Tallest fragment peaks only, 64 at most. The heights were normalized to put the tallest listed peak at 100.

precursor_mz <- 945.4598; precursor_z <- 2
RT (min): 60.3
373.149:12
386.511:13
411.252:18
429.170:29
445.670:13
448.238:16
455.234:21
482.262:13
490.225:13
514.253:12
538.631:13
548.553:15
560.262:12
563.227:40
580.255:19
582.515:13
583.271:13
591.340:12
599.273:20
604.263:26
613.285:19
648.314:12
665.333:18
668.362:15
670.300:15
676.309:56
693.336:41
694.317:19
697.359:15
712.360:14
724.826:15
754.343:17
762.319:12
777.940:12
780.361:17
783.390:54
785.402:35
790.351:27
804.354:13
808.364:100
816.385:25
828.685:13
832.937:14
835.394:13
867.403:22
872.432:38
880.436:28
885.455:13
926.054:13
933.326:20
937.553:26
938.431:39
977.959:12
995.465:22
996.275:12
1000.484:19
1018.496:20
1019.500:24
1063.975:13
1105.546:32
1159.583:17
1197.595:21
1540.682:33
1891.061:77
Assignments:
  563.23 b5-NH3
  580.26 b5
  583.27 PDELAG internal
  676.31 b6-NH3
  693.34 b6
  785.40 y8
  790.35 b7-H2O
  808.36 b7
  872.43 y9
  1000.48 b9-H2O
  1018.50 b9
  1019.50 b9 isotope
  1105.55 b10
  1197.60 y12
Putative IDs: {"GFNNFIDPISPDELAGLA": "85%"}
Molecular formula: C86H128N20O28
Theoretical neutral mass: 1888.9207 Da
Error: -8.3 ppm
Explained intensity: 34%
Protein match: Ribosomal protein uL16 3-hydroxylase (roxA, P27431)
Precursor neutral mass: 1888.905 Da
Residues the ladder does not order: G1-F5, P8-I9, P11-A18

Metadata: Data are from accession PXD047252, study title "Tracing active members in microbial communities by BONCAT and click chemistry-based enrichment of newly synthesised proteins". Species in the dataset: Saccharomyces cerevisiae and Escherichia coli str. K-12 substr. W3110. Ball-mill lysis, acetone or methanol/chloroform protein extraction, click-chemistry biotin tagging, enrichment on amino acid-blocked streptavidin beads with DTT elution, FASP tryptic digestion; nanoLC timsTOF Pro in PASEF mode. Digestion enzyme: trypsin. Instrument of acquisition: Bruker Daltonics timsTOF series.